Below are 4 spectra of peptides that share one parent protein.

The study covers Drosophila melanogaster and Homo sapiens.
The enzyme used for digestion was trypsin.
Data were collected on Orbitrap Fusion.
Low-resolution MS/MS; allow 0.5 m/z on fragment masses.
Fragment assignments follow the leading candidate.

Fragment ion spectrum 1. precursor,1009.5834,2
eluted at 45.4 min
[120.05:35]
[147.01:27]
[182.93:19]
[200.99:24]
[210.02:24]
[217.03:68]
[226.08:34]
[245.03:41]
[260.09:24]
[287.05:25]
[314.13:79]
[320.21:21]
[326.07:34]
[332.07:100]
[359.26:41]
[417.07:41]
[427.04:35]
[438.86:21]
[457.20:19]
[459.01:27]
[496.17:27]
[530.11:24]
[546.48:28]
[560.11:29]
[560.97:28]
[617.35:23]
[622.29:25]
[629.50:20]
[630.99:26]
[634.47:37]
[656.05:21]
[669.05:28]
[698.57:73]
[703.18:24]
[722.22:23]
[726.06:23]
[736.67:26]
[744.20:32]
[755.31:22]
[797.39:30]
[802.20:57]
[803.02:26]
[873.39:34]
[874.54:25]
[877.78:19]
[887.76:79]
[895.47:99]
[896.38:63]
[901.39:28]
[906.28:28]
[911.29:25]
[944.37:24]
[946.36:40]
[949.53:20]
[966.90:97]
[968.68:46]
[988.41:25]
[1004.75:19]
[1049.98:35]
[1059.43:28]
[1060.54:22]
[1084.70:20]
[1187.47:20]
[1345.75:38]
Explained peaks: 120.05 is immonium F; 147.01 is y1; 200.99 is a2; 260.09 is y2; 326.07 is b3; 359.26 is y3; 560.11 is b5; 698.57 is y6; 744.20 is b7; 797.39 is y7; 895.47 is y16++; 1059.43 is y9; 1060.54 is y9 isotope; 1345.75 is y12
Assignment: DIPFSIANTFDVLLLVIK - very strong, 99%

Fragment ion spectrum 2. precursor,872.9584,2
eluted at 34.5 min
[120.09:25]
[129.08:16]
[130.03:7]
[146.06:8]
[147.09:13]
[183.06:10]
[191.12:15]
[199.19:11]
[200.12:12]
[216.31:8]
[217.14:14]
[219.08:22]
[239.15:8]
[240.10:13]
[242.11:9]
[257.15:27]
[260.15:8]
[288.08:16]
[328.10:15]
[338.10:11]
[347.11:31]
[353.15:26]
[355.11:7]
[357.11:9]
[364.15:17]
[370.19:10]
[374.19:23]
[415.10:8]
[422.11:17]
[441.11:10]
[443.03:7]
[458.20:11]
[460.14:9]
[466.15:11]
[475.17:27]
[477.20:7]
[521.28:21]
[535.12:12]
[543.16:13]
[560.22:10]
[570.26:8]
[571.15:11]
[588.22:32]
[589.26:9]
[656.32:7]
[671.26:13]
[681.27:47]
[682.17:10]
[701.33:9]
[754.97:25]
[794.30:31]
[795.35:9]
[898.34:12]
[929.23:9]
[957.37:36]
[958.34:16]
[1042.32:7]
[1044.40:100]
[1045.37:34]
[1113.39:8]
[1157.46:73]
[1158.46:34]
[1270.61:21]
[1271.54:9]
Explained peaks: 129.08 is y1-H2O; 147.09 is y1; 191.12 is a2; 219.08 is b2; 242.11 is y2-H2O; 260.15 is y2; 347.11 is b3; 357.11 is y3-NH3; 374.19 is y3; 458.20 is b4-NH3; 475.17 is b4; 521.28 is y4; 560.22 is a5; 570.26 is b5-H2O; 571.15 is b5-NH3; 588.22 is b5; 589.26 is b5 isotope; 681.27 is y5; 682.17 is y5 isotope; 701.33 is b6; 794.30 is y6; 795.35 is y6 isotope; 957.37 is y7; 958.34 is y7 isotope; 1044.40 is y8; 1045.37 is y8 isotope; 1157.46 is y9; 1158.46 is y9 isotope; 1270.61 is y10; 1271.54 is y10 isotope
Assignment: FAQQLLSYIC(cam)FNIK - very strong, 99%

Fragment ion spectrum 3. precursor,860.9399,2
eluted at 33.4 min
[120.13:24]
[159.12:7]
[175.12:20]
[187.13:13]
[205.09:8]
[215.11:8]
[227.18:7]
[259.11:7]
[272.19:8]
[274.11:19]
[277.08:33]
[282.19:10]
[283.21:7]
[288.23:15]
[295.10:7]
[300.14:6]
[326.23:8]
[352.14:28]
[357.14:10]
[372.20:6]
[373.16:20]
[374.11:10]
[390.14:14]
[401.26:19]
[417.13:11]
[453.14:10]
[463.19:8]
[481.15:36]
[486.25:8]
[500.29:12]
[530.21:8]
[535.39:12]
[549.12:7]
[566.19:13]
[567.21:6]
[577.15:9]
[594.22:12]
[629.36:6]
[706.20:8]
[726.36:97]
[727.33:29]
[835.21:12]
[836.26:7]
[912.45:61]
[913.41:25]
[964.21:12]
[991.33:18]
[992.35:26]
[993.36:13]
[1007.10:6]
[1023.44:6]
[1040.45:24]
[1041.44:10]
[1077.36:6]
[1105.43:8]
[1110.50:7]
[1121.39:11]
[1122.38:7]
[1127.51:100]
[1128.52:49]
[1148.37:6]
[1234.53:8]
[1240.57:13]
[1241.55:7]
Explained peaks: 120.13 is immonium F; 159.12 is immonium W; 175.12 is y1; 187.13 is b2-H2O; 205.09 is b2; 288.23 is y2; 352.14 is b3; 401.26 is y3; 453.14 is a4; 463.19 is b4-H2O; 481.15 is b4; 500.29 is y4; 566.19 is a5; 577.15 is b5-NH3; 594.22 is b5; 629.36 is y5; 726.36 is y6; 727.33 is y6 isotope; 912.45 is y7; 913.41 is y7 isotope; 1023.44 is y8-NH3; 1040.45 is y8; 1041.44 is y8 isotope; 1110.50 is y9-NH3; 1127.51 is y9; 1128.52 is y9 isotope; 1240.57 is y10; 1241.55 is y10 isotope
Assignment: GFM(ox)EISQWPEVLLR - very strong, 99%

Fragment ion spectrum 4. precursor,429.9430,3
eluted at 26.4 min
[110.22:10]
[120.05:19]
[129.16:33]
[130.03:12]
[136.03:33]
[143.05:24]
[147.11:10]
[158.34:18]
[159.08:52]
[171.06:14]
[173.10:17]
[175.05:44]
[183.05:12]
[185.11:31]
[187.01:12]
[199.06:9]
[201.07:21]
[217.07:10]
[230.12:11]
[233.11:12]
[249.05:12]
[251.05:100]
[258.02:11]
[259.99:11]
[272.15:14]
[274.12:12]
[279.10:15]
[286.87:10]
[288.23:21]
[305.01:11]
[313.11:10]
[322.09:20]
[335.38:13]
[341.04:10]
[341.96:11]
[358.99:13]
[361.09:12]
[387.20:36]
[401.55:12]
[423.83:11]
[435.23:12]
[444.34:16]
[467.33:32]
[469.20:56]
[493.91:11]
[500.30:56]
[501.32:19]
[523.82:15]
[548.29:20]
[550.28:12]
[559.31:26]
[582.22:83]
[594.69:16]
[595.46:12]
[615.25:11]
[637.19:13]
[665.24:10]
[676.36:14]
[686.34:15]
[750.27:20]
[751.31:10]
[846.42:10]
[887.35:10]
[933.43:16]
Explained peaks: 120.05 is immonium F; 143.05 is a2; 171.06 is b2; 175.05 is y1; 322.09 is y2; 435.23 is y3; 467.33 is y8++; 523.82 is y9++; 548.29 is y4; 559.31 is y10++; 676.36 is y5; 846.42 is y7; 933.43 is y8
Assignment: VAALSGLKIIFR - very strong, 99%

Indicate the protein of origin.
Integrator complex subunit 1 (IntS1, Q9W1C5, Drosophila melanogaster).